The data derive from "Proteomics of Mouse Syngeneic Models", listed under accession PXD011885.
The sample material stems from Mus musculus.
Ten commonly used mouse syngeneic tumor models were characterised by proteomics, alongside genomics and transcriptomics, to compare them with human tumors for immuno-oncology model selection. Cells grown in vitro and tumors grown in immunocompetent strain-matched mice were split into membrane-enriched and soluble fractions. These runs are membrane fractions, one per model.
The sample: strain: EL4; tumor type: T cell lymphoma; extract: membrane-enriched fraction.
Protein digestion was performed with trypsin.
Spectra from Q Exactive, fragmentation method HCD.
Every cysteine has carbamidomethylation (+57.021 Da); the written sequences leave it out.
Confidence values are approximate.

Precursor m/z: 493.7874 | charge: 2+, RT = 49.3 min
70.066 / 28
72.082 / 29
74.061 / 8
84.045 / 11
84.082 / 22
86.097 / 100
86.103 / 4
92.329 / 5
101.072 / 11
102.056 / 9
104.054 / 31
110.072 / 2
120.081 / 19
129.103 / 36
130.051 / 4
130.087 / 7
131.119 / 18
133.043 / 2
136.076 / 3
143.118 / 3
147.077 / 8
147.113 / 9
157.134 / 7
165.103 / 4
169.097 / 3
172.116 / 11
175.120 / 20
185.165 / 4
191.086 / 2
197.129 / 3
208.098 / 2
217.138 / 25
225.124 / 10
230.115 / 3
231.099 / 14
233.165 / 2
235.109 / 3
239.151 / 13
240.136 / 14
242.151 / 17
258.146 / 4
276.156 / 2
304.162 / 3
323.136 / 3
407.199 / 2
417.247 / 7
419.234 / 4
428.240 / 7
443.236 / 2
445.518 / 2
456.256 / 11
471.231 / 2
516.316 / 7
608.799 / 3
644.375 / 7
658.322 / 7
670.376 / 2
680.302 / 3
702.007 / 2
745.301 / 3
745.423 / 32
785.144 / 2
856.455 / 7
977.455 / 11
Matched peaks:
175.120  y1
304.162  y2
417.247  y3
516.316  y4
644.375  y5
745.423  y6
242.151  b2
856.455  y7-17
428.240  y7-18^2+
225.124  b2-17
72.082  V immonium
74.061  T immonium
84.045  E-18 immonium
86.097  L/I immonium
101.072  Q immonium
102.056  E immonium
Candidate: LQTQVLER
Assignment confidence: 0.99
Alternatives: none close
Modified residues: none
Chemical formula: C42H75N13O14
Calculated mass: 985.5556 Da
Mass error: +4.7 ppm
Bonds covered: 6 of 7
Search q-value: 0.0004
Species: Mus musculus
Order taken from the database: L1-Q2